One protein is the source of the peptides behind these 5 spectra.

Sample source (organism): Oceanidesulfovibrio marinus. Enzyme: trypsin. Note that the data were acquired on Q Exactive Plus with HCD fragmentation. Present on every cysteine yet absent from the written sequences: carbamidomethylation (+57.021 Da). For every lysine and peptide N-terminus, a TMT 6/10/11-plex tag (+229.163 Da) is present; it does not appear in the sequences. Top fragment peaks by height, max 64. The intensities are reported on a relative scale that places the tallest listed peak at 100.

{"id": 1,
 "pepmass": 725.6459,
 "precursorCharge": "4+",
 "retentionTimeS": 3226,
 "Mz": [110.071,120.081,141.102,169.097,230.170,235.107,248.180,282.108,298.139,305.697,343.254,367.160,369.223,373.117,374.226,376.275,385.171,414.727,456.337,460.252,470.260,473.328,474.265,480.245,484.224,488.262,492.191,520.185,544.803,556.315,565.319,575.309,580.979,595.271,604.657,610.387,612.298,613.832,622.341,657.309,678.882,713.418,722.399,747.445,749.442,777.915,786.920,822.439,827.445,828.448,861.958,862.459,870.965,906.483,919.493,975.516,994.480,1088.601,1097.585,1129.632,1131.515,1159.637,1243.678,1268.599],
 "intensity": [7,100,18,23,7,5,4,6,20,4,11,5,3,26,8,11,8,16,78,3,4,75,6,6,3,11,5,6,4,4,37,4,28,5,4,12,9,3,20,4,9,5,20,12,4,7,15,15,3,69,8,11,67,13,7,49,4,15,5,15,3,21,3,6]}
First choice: LIPCDFLAPAESLNPLGDHHPK
ID confidence: 99%
Peak identities:
mz,ion
376.275,y1
473.328,y2
610.387,y3
305.697,y3++
747.445,y4
374.226,y4++
919.493,y6
460.252,y6++
1129.632,y8
565.319,y8++
1243.678,y9
622.341,y9++
678.882,y10++
722.399,y11++
786.920,y12++
822.439,y13++
870.965,y14++
580.979,y14+++
906.483,y15++
604.657,y15+++
343.254,b1
456.337,b2
713.418,b4
828.448,b5
975.516,b6
1088.601,b7
1159.637,b8
556.315,y8-H2O++
613.832,y9-NH3++
777.915,y12-H2O++
861.958,y14-H2O++
141.102,internal AP-CO
169.097,internal AP
298.139,internal PAE
373.117,internal PCD
385.171,internal PAES
520.185,internal PCDF
612.298,internal PAESLN
657.309,internal PLGDHH
110.071,Imm-H
120.081,Imm-F
230.170,intact tag
862.459,y14-H2O++ isotope

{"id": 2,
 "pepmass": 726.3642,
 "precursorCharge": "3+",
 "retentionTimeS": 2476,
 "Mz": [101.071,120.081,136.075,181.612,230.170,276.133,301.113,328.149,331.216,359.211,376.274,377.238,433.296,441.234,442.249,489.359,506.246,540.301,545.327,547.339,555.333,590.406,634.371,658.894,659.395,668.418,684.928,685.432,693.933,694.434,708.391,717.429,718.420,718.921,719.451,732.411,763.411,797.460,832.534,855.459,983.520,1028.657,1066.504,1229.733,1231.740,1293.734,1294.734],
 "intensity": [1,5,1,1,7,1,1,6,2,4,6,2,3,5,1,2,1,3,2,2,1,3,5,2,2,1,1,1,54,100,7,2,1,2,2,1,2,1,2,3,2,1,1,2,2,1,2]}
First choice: FPAYFQQGDMESNGK
ID confidence: 99%
Peak identities:
mz,ion
376.274,y1
433.296,y2
547.339,y3
634.371,y4
763.411,y5
1066.504,y8
377.238,b1
545.327,b3
708.391,b4
855.459,b5
983.520,b6
101.071,Imm-Q
120.081,Imm-F
136.075,Imm-Y
230.170,intact tag
Another precursor seems to contribute: EM(+15.99)LLETLK (2+, m/z 725.93): y2 489.359, b2 506.246, y3 590.406, y4 719.451, b4 732.411, y5 832.534

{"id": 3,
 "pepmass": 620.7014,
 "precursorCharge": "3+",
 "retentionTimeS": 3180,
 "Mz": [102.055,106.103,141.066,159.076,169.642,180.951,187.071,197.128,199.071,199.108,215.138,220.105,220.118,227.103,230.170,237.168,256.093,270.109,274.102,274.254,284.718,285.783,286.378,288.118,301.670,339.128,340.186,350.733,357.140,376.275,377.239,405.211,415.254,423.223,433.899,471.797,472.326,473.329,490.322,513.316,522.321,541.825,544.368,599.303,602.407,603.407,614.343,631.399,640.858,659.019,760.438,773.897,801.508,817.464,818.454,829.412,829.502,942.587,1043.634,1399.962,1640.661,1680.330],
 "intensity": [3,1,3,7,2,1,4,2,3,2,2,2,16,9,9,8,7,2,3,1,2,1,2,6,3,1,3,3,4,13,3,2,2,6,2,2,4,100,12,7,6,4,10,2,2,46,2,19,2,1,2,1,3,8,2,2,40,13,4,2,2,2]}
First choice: FILPELTGESAPK
ID confidence: 99%
Peak identities:
mz,ion
376.275,y1
473.329,y2
237.168,y2++
544.368,y3
631.399,y4
760.438,y5
817.464,y6
377.239,b1
490.322,b2
603.407,b3
829.502,b5
942.587,b6
1043.634,b7
801.508,a5
141.066,internal TG-H2O
159.076,internal TG
187.071,internal GE
197.128,internal LT-H2O
199.108,internal PE-CO
215.138,internal LT
227.103,internal PE
256.093,internal GES-H2O
270.109,internal TGE-H2O
274.102,internal GES
288.118,internal TGE
340.186,internal LPE
102.055,Imm-E
230.170,intact tag

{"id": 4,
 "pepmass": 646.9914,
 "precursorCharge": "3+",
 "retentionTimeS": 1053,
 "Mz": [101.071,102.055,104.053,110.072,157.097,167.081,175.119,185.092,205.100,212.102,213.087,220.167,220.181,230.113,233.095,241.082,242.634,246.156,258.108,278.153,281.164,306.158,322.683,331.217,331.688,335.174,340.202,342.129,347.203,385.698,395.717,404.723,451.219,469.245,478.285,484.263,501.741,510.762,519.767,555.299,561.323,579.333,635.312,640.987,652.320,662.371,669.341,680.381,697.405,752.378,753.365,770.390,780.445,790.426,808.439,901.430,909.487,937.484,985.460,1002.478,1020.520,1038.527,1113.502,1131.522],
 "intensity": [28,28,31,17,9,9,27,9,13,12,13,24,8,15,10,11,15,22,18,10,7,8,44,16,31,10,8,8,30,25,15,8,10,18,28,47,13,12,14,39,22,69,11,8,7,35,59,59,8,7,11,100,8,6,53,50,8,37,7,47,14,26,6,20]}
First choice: TFTTQETMTNAHTAR
ID confidence: 99%
Peak identities:
mz,ion
175.119,y1
246.156,y2
347.203,y3
484.263,y4
242.634,y4++
555.299,y5
278.153,y5++
669.341,y6
335.174,y6++
770.390,y7
385.698,y7++
901.430,y8
451.219,y8++
1002.478,y9
501.741,y9++
1131.522,y10
331.217,b1
478.285,b2
579.333,b3
680.381,b4
808.439,b5
937.484,b6
1038.527,b7
652.320,y6-NH3
752.378,y7-H2O
753.365,y7-NH3
1113.502,y10-H2O
561.323,b3-H2O
662.371,b4-H2O
790.426,b5-H2O
1020.520,b7-H2O
780.445,a5
909.487,a6
640.987,precursor-H2O+++
205.100,internal TM-CO
212.102,internal TQ-H2O
230.113,internal TQ
233.095,internal TM
258.108,internal QE
101.071,Imm-Q
102.055,Imm-E
104.053,Imm-M
110.072,Imm-H

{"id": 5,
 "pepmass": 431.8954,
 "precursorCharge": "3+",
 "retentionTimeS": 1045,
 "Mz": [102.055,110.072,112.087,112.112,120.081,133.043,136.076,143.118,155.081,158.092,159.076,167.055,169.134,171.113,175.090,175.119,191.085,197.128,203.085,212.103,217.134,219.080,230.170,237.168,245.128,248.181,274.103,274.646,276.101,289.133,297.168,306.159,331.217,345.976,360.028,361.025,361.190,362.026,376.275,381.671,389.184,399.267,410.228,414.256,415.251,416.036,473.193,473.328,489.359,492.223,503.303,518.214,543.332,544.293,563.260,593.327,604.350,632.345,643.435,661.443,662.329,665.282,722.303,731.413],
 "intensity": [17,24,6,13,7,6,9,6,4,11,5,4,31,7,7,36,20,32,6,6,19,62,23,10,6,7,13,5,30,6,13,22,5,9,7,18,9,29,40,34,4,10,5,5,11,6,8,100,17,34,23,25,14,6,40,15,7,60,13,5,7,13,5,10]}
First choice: TTAEVAGEMR
ID confidence: 99%
Peak identities:
mz,ion
175.119,y1
306.159,y2
492.223,y4
563.260,y5
662.329,y6
331.217,b1
503.303,b3
632.345,b4
731.413,b5
158.092,y1-NH3
289.133,y2-NH3
414.256,b2-H2O
604.350,a4
102.055,Imm-E
112.087,Imm-R-NH3
230.170,intact tag

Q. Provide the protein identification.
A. Glucose-6-phosphate isomerase (pgi, A0ABX6NKC6).

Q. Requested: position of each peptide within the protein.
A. TFTTQETMTNAHTAR (210-224), FPAYFQQGDMESNGK (346-360), LIPCDFLAPAESLNPLGDHHPK (399-420), TTAEVAGEMR (437-446), FILPELTGESAPK (520-532).

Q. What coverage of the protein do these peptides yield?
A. The coverage comes to 75 of 552 residues, or 14%.